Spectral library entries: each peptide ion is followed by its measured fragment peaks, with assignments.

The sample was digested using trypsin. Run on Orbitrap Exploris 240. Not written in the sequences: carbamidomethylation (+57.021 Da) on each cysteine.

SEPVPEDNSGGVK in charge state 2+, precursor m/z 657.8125
1098.540=788 y_11
902.422=8197 y_9
884.412=600 y_9-H2O
805.368=589 y_8
676.325=947 y_7
595.261=309
561.299=468 y_6
497.375=311
451.715=2245 y_9^2+
314.135=1093 b_3
311.686=328
302.221=554
297.730=283
293.405=289
217.082=1183 b_2
216.492=373
210.025=400
197.129=1553 PV internal
189.087=866 a_2
182.916=750
182.905=9999
178.053=498
172.061=300
169.134=4145 PV-CO internal
165.364=298
152.284=282
147.128=323
126.055=365
115.690=289
111.834=299
P(correct): 99%

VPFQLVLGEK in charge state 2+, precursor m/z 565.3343
969.788=1350
934.534=4016
933.546=8031 y_8
786.469=4497 y_7
770.450=1516
690.331=1335
690.012=1687
689.957=9999
669.153=1244
658.413=3423 y_6
621.121=1164
585.339=1640 b_5
576.929=1567
545.330=2602 y_5
515.799=4812 y_9^2+
486.271=1553 PFQL internal
478.964=2202
477.006=1322
460.951=4401
446.261=5497 y_4
402.180=2636
373.187=2842 PFQ internal
333.176=2398 y_3
245.128=2612
217.133=5717
216.079=1154
197.129=1417 b_2
169.134=1804 a_2
167.055=1523
162.129=1302
131.790=1411
131.302=1304
129.102=1902 y_1-H2O
116.680=1072
116.247=1175
115.334=1411
P(correct): 99%